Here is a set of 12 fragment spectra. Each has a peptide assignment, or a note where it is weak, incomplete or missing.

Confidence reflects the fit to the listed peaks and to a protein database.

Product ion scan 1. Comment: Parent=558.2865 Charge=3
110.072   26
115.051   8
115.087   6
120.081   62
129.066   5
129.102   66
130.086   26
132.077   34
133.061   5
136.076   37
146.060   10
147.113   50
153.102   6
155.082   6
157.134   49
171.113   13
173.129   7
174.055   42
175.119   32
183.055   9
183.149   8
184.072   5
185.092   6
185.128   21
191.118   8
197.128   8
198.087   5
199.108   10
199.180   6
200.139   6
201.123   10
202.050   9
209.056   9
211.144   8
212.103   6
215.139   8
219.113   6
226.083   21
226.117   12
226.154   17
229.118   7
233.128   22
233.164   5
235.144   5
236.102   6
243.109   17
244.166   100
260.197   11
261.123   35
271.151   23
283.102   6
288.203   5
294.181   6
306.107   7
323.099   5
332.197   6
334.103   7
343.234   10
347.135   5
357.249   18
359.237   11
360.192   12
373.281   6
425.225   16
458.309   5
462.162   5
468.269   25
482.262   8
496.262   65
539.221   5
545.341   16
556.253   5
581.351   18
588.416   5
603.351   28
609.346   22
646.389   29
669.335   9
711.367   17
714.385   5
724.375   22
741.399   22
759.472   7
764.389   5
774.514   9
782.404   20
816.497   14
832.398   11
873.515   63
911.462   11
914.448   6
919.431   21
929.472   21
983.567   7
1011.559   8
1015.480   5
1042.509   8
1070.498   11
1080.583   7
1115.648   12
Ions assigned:
mz,ion
129.102,y1-H2O
130.086,y1-NH3
136.076,Y immonium
147.113,y1
226.117,internal-PGA
226.154,y2-H2O
244.166,y2
271.151,b2
343.234,y3
360.192,internal-PYV
425.225,b4
462.162,internal-DW(diox)Q
468.269,a5
496.262,b5
581.351,a6
603.351,y5
609.346,b6
714.385,y6-NH3
724.375,b7
1042.509,a9
1070.498,b9
Hits:
- RNPGAIDW(diox)QPYVPK [high]

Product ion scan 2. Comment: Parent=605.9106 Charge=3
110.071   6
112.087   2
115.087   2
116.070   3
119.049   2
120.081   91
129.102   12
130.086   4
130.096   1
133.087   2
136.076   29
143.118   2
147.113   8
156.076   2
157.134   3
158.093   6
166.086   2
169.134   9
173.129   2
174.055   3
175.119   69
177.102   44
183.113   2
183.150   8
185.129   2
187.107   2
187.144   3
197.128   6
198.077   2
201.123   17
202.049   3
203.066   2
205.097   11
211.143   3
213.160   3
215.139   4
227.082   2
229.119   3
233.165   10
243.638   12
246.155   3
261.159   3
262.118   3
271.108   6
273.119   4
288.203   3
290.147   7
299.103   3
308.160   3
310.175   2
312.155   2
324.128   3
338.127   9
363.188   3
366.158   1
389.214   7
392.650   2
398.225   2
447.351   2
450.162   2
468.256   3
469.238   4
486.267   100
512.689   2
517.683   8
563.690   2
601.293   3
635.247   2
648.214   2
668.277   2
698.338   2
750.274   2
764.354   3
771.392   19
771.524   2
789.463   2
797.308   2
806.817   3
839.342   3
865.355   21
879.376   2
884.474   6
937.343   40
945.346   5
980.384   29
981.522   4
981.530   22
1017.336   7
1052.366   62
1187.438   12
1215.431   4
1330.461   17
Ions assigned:
mz,ion
112.087,R-NH3 immonium
120.081,F immonium
136.076,Y immonium
158.093,y1-NH3
169.134,internal-PV-CO
175.119,y1
177.102,a2
197.128,internal-PV
205.097,b2
243.638,y4++
262.118,b3
273.119,y2-NH3
290.147,y2
312.155,internal-DPV
389.214,y3
468.256,y4-H2O
469.238,y4-NH3
486.267,y4
601.293,y5
764.354,y6
797.308,y13-H2O++
879.376,y7
937.343,b8
1052.366,b9
1187.438,a10
1215.431,b10
1330.461,b11
Hits:
- GFGFVEFDDYDPVDR + a calcium ion in place of two protons (+37.947 Da) (site open) [high]

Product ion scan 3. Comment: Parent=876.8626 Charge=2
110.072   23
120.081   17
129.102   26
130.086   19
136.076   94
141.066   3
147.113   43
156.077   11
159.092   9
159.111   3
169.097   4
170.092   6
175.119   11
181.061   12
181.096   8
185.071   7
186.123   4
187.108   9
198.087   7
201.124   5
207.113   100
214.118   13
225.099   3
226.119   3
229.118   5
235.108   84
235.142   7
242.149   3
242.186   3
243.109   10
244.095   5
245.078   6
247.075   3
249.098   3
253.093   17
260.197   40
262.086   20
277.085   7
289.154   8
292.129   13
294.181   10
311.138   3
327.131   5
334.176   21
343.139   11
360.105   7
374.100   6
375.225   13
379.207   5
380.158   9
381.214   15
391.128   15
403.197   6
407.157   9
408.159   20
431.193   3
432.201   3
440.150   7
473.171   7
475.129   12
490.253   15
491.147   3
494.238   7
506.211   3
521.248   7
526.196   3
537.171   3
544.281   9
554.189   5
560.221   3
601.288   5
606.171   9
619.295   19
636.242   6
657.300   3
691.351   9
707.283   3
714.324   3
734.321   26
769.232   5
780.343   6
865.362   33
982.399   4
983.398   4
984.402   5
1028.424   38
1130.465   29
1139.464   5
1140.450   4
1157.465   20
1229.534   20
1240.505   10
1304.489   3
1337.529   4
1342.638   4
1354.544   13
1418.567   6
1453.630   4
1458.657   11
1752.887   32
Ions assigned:
mz,ion
129.102,y1-H2O
130.086,y1-NH3
136.076,Y immonium
147.113,y1
186.123,internal-VN-CO
201.124,internal-DI-CO
207.113,a2
214.118,internal-VN
229.118,internal-DI
235.108,b2
242.186,y2-H2O
245.078,internal-DE
247.075,internal-MD
260.197,y2
262.086,internal-NM(ox)
277.085,internal-M(ox)E
334.176,b3
360.105,internal-DED
375.225,y3
391.128,internal-NM(ox)E
431.193,b4-NH3
440.150,internal-M(ox)EY
475.129,internal-DEDD
490.253,y4
491.147,internal-MDED
554.189,internal-NM(ox)EY
601.288,y5-H2O
619.295,y5
734.321,y6
865.362,y7
1028.424,y8
1139.464,y9-H2O
1140.450,y9-NH3
1157.465,y9
1240.505,y10-CH4SO
1354.544,y11-CH4SO
Hits:
- AYVNM(ox)EYMDEDDIK as its M+1 isotope [very high]

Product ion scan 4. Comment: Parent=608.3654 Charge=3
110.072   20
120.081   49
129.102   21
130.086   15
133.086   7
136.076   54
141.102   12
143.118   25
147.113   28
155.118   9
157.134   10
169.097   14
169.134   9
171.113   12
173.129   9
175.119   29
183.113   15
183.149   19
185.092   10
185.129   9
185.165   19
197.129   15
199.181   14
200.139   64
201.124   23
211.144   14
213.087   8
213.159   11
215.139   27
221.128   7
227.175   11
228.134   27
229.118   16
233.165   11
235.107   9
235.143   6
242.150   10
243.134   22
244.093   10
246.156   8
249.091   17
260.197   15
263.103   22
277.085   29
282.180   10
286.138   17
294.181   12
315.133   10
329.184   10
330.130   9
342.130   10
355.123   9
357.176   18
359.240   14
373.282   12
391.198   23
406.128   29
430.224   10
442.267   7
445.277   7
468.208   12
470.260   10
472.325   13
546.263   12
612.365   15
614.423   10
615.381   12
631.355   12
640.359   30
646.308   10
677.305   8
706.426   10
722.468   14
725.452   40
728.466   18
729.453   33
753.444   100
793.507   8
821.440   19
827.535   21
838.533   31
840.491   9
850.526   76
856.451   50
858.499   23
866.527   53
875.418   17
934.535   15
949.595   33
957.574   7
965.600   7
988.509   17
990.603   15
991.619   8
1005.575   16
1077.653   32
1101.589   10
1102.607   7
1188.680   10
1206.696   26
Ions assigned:
mz,ion
129.102,y1-H2O
130.086,y1-NH3
147.113,y1
260.197,y2
373.282,y3
430.224,b3
612.365,a5
614.423,y6
640.359,b5
725.452,a6
729.453,y7
753.444,b6
838.533,a7
840.491,y8-H2O
858.499,y8
866.527,b7
957.574,y9
965.600,b8
Hits:
- IC(cam)RPLLIVEN(deam)GALLLK [very high]

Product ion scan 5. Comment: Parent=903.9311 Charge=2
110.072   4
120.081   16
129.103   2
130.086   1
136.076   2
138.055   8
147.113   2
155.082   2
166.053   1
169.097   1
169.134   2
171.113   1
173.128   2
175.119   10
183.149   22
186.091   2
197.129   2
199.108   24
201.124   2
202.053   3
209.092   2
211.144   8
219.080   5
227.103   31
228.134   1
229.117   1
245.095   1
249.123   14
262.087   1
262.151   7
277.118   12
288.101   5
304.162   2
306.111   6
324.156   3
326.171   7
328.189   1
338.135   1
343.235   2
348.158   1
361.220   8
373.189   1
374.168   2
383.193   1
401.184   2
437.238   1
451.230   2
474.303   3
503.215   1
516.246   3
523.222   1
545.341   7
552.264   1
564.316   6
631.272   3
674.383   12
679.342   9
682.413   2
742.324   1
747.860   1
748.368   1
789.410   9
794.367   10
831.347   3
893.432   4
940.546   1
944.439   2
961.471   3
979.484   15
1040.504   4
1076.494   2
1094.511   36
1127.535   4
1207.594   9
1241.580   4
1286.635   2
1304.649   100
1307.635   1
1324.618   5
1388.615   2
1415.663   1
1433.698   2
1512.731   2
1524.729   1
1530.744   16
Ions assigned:
mz,ion
120.081,F immonium
175.119,y1
183.149,internal-PI-CO
199.108,internal-EP-CO
201.124,internal-ID-CO
209.092,internal-EP-H2O
211.144,internal-PI
227.103,internal-EP
229.117,internal-ID
249.123,a2
262.151,y2
277.118,b2
324.156,internal-PEP
326.171,internal-PID
361.220,y3
374.168,b3
437.238,internal-PEPI
474.303,y4
503.215,b4
516.246,internal-PIDW(kyn)
545.341,y5
552.264,internal-PEPID
631.272,internal-PIDW(kyn)D
674.383,y6
789.410,y7
961.471,y8-H2O
979.484,y8
1076.494,y9-H2O
1094.511,y9
1207.594,y10
1286.635,y11-H2O
1304.649,y11
1433.698,y12
1512.731,y13-H2O
1530.744,y13
Hits:
- FEPEPIDW(kyn)DEAIVSR [high]

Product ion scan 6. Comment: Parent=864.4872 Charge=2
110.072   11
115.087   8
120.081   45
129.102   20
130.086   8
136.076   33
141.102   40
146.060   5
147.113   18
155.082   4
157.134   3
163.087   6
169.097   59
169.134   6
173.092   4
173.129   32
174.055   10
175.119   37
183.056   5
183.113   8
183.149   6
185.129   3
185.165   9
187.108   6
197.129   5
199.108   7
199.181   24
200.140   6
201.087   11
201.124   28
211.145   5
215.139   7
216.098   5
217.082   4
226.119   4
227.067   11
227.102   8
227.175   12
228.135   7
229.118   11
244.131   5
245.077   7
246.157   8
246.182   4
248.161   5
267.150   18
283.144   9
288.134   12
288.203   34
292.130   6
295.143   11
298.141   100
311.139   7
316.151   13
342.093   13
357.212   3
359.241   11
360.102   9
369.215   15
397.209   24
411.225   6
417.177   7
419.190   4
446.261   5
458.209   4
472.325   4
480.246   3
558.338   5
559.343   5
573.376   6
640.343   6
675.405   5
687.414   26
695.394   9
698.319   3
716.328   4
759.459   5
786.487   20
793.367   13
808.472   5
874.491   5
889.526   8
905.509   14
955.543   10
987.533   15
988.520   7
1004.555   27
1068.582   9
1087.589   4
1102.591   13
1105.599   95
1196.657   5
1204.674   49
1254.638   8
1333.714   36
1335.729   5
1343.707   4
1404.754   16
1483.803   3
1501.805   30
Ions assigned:
mz,ion
175.119,y1
199.181,a2
227.175,b2
246.157,y2
298.141,internal-PAE
359.241,y3
397.209,internal-PAEV
411.225,internal-LPAE
472.325,y4
573.376,y5
687.414,y6
716.328,internal-PAEVTW(diox)
786.487,y7
987.533,y8-NH3
1004.555,y8
1087.589,y9-H2O
1105.599,y9
1204.674,y10
1333.714,y11
1404.754,y12
1483.803,y13-H2O
1501.805,y13
Hits:
- LLPAEVTW(diox)VNTILAR [high]

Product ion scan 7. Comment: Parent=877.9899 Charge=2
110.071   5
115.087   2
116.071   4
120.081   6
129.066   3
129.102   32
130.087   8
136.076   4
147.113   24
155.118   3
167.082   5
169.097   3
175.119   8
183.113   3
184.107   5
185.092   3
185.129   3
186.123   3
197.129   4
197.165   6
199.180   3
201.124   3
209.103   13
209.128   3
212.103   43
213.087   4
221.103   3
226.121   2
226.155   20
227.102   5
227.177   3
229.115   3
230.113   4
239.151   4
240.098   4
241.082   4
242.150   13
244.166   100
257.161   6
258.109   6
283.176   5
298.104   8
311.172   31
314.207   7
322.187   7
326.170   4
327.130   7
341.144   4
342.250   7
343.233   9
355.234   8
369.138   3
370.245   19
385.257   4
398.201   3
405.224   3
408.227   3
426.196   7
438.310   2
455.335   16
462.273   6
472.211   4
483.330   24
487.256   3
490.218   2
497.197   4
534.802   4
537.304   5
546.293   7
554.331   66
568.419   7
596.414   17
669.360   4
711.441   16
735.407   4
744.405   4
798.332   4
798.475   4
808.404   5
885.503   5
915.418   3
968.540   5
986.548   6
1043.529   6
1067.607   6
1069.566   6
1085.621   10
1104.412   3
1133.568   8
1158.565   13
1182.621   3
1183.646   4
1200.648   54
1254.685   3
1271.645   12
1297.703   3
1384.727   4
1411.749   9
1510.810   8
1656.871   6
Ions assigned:
mz,ion
129.066,internal-GA
129.102,y1-H2O
130.087,y1-NH3
147.113,y1
169.097,b2-NH3
183.113,internal-TV-H2O
184.107,internal-PN-CO
185.092,internal-DP-CO
185.129,internal-AL
186.123,b2
197.129,internal-VP
199.180,internal-LL-CO
201.124,internal-TV
212.103,internal-PN
213.087,internal-DP
226.155,y2-H2O
227.177,internal-LL
239.151,b3-H2O
242.150,internal-GAL
244.166,y2
257.161,b3
311.172,internal-PNV
327.130,internal-DPN
342.250,a4
343.233,y3
355.234,internal-GALL
370.245,b4
408.227,internal-PNVP
426.196,internal-VDPN
455.335,a5
483.330,b5
534.802,b11-NH3++
537.304,y5-NH3
554.331,y5
568.419,a6
596.414,b6
669.360,y6
711.441,b7
798.475,b8
885.503,b9
968.540,b10-H2O
986.548,b10
1043.529,y10
1067.607,b11-H2O
1085.621,b11
1158.565,y11
1200.648,b12
1271.645,y12
1297.703,b13
1384.727,y13
1411.749,b14
1510.810,b15
Hits:
- KGALLIDSSTVDPNVPK as its M+1 isotope [very high]

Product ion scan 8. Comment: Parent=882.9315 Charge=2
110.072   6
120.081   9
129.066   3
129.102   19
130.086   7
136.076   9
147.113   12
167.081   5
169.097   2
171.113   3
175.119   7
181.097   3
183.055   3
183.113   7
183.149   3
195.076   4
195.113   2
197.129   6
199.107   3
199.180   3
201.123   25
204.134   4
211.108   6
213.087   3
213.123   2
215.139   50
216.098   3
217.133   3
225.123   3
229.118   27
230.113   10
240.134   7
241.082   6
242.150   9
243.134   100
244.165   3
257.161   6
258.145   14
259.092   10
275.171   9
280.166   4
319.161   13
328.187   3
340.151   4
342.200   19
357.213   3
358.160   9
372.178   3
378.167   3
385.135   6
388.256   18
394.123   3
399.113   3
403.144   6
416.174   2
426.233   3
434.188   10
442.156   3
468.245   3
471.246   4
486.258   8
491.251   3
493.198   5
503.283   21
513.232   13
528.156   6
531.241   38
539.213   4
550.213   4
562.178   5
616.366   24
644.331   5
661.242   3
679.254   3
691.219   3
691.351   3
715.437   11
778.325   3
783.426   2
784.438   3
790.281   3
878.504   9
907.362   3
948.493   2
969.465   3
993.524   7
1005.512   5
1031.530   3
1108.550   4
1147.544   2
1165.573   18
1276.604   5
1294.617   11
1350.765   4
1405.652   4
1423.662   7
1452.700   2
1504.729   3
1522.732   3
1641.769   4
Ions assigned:
mz,ion
129.102,y1-H2O
130.086,y1-NH3
136.076,Y immonium
147.113,y1
201.123,internal-EV-CO
211.108,internal-EV-H2O
215.139,a2
225.123,b2-H2O
229.118,internal-EV
241.082,internal-EE-H2O
242.150,internal-LQ
243.134,b2
257.161,y2-H2O
258.145,y2-NH3
259.092,internal-EE
275.171,y2
328.187,internal-VLD
340.151,internal-EVE-H2O
342.200,b3
358.160,internal-EVE
378.167,internal-DYV
388.256,y3
394.123,internal-DDY
471.246,b4
486.258,y4-NH3
491.251,internal-DYVL
503.283,y4
616.366,y5
715.437,y6
878.504,y7
993.524,y8
1108.550,y9
1165.573,y10
1276.604,y11-H2O
1294.617,y11
1405.652,y12-H2O
1423.662,y12
1504.729,y13-H2O
1522.732,y13
Hits:
- IEVEEGDDYVLDLQK [very high]

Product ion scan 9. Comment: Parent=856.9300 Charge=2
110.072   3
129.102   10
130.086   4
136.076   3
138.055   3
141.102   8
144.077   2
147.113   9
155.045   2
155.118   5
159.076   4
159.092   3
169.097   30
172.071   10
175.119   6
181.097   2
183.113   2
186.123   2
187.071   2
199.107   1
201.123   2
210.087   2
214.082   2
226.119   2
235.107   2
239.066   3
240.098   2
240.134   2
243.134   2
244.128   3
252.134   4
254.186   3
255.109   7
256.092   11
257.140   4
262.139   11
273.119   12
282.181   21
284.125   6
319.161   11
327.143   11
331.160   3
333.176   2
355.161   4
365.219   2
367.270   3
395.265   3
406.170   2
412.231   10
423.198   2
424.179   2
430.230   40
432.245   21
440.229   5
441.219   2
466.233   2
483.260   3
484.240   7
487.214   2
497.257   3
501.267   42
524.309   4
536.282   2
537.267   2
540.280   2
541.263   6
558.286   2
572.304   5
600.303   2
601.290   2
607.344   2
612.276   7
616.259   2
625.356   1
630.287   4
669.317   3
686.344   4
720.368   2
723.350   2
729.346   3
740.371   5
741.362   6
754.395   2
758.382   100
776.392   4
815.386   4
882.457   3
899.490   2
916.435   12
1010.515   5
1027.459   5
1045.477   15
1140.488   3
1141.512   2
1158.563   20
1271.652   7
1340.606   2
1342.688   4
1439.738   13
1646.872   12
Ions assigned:
mz,ion
129.102,y1-H2O
130.086,y1-NH3
144.077,a2
147.113,y1
155.045,b2-NH3
172.071,b2
244.128,y2-H2O
255.109,b3-H2O
256.092,b3-NH3
262.139,y2
273.119,b3
282.181,internal-PAI
284.125,internal-PAD
333.176,y3
395.265,internal-PAIL
423.198,b5-H2O
424.179,b5-NH3
430.230,y4
487.214,internal-TEQQ
524.309,internal-PAILE
536.282,b6-H2O
537.267,b6-NH3
540.280,y5-H2O
541.263,y5-NH3
558.286,y5
625.356,internal-PAILET
669.317,y6-NH3
686.344,y6
720.368,y13++
815.386,y7
916.435,y8
1027.459,y9-H2O
1045.477,y9
1158.563,y10
1271.652,y11
1342.688,y12
1439.738,y13
Hits:
- NGTPAILETEQQPADK as its M+1 isotope [very high]

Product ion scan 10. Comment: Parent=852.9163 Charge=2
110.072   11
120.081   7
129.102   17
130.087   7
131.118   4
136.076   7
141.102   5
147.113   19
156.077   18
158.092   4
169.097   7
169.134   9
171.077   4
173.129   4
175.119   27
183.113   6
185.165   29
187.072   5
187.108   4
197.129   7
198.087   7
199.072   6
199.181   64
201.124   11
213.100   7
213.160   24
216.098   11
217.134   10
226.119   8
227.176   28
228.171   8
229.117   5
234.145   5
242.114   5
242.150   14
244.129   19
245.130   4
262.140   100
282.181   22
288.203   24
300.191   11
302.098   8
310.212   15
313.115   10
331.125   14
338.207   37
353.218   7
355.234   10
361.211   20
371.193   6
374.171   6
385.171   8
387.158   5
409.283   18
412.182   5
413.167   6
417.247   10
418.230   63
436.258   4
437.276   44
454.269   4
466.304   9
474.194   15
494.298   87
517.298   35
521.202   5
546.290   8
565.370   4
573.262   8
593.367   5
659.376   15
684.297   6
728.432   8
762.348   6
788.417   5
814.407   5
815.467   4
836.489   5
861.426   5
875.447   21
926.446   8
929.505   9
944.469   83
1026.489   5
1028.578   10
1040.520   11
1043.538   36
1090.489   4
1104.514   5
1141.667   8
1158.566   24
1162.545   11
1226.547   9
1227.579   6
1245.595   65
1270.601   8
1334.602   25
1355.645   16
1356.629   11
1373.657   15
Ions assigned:
mz,ion
110.072,H immonium
120.081,F immonium
156.077,y1
185.165,a2
213.100,y2
213.160,b2
282.181,b3-H2O
300.191,b3
353.218,b4-H2O
387.158,y4
474.194,y5
573.262,y6
684.297,y7-NH3
814.407,y8
1026.489,y10-CH4SO
1090.489,y10
1270.601,y12-CH4SO
1334.602,y12
Hits:
- VLSAPFEM(ox)LQVSSSGH [high]

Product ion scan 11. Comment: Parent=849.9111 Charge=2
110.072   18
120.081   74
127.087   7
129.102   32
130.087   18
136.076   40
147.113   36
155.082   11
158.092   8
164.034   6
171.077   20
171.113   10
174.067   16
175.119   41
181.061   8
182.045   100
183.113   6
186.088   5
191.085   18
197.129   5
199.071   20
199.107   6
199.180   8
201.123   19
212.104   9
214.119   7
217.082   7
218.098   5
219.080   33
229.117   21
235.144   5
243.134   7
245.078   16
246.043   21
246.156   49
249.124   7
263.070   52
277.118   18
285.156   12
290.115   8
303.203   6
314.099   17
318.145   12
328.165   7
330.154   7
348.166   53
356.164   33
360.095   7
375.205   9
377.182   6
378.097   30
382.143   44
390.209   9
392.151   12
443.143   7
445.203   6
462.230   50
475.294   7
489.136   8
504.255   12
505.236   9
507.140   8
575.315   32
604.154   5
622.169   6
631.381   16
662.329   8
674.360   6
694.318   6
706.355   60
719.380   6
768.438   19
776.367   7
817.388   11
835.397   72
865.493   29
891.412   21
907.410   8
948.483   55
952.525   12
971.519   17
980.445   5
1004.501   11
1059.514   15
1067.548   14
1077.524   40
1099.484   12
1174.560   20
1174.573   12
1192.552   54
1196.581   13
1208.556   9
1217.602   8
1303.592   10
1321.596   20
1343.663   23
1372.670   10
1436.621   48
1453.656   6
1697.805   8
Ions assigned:
mz,ion
110.072,H immonium
120.081,F immonium
129.102,y1-H2O
130.087,y1-NH3
147.113,y1
303.203,y3
328.165,a3
356.164,b3
475.294,y5
631.381,y7
768.438,y8
865.493,y9
952.525,y10
1067.548,y11
1196.581,y12
1343.663,y13
1453.656,b14
Hits:
- C(pyrocam)LVFEDSPHGVTAGVK [moderate]

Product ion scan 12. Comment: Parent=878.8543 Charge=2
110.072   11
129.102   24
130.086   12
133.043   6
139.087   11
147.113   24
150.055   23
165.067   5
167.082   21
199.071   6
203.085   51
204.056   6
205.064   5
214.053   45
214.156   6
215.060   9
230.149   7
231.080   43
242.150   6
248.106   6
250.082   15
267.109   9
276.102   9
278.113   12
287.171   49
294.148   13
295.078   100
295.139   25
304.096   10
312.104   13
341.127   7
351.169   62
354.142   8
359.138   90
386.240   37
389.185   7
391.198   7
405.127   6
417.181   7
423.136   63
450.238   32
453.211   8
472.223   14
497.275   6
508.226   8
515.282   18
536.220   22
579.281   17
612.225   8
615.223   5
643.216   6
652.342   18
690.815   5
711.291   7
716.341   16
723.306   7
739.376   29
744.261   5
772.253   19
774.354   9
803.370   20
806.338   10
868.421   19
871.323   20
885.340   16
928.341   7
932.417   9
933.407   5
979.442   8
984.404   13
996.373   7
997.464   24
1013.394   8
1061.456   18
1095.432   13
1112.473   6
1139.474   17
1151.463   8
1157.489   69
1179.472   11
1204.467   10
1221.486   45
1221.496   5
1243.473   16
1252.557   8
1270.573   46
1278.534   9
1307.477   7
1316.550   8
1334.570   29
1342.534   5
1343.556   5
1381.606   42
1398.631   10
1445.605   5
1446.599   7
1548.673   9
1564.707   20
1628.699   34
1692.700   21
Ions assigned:
mz,ion
110.072,H immonium
129.102,y1-H2O
130.086,y1-NH3
133.043,C(cam) immonium
147.113,y1
230.149,y2-CH4SO
287.171,y3-CH4SO
294.148,y2
295.078,b2
351.169,y3
354.142,internal-ESH
386.240,y4-CH4SO
405.127,b3-H2O
423.136,b3
450.238,y4
453.211,internal-SHEV
508.226,a4
515.282,y5-CH4SO
536.220,b4
579.281,y5
652.342,y6-CH4SO
716.341,y6
723.306,y12-NH3++
739.376,y7-CH4SO
803.370,y7
868.421,y8-CH4SO
932.417,y8
997.464,y9-CH4SO
1061.456,y9
1157.489,y10-CH4SO
1204.467,y10-NH3
1221.486,y10
1270.573,y11-CH4SO
1307.477,b10
1316.550,y11-H2O
1334.570,y11
1398.631,y12-CH4SO
1445.605,y12-NH3
1446.599,y12-NH3 13C
Hits:
- MM(diox)QLC(cam)EESHEVGM(ox)K [low]
- M(diox)MQLC(cam)EESHEVGM(ox)K [very low]

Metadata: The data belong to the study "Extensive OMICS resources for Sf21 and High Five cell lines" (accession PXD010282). Species in the dataset: Spodoptera frugiperda and Trichoplusia ni. enzyme=trypsin. Fragment peaks have been charge-reduced to 1+ wherever their charge could be determined.